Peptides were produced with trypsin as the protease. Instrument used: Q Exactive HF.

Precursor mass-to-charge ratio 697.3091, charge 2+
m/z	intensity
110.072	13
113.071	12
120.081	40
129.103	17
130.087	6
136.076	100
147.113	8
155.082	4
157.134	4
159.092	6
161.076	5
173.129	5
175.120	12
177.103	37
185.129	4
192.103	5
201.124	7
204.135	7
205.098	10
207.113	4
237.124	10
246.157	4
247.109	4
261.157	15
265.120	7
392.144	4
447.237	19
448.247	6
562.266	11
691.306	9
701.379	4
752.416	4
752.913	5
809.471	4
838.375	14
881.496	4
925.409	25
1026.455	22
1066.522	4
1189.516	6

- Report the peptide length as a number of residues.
  It contains 12 residues.

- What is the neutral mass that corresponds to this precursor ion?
  Using (m/z − 1.00728) × 2, the mass is 1392.604 Da.

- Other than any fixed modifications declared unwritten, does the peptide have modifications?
  Negative.

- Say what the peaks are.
  120.081 (imm F) | 129.103 (y1-H2O) | 130.087 (y1-NH3) | 136.076 (imm Y) | 147.113 (y1) | 159.092 (imm W) | 177.103 (a2) | 204.135 (y2) | 205.098 (b2) | 237.124 (internal YT-CO) | 247.109 (internal YT-H2O) | 261.157 (y3) | 265.120 (internal YT) | 392.144 (internal FED) | 447.237 (y4) | 562.266 (y5) | 691.306 (y6) | 838.375 (y7) | 925.409 (y8) | 1026.455 (y9) | 1189.516 (y10)

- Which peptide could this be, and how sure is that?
  GFYTSFEDWGGK - almost certain, 99%